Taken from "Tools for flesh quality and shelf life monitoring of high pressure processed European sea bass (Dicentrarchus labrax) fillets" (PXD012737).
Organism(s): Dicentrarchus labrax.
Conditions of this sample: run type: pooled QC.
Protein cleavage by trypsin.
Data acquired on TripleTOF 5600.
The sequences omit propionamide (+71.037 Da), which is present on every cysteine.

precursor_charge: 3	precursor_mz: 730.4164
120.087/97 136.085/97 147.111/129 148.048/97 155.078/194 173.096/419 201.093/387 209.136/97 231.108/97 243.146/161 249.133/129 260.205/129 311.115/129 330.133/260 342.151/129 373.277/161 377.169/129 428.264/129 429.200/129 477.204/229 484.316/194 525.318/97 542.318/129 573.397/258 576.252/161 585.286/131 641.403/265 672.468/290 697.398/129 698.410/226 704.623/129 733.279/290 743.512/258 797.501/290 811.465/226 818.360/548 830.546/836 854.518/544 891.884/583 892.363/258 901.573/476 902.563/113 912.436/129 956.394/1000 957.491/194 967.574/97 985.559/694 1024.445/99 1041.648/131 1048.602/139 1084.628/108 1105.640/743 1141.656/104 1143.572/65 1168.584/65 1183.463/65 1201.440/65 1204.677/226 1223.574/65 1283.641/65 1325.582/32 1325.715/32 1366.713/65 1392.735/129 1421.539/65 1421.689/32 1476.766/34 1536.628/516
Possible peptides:
1. NKVTVVGVGMVGM(+15.99)ASAVSILLK 99%
Modifications: oxidation on M13
Chemical formula: C96H173N25O28S2
Matched intensity: 41%
Backbone bonds with an ion: 15 of 21
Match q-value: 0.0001
Species: Dicentrarchus labrax
Observed mass: 2188.227 Da
Order taken from the database: N1-K2, V3-V6, S18-I19
Assigned peaks:
147.11,y1
243.15,b2
373.28,y3
573.40,y5
641.40,b6
672.47,y6
698.41,b7
743.51,y7
797.50,b8
830.55,y8
854.52,b9
901.57,y9
985.56,b10
1048.60,y10
1084.63,b11
1105.64,y11
1141.66,b12
1204.68,y12
1392.74,y14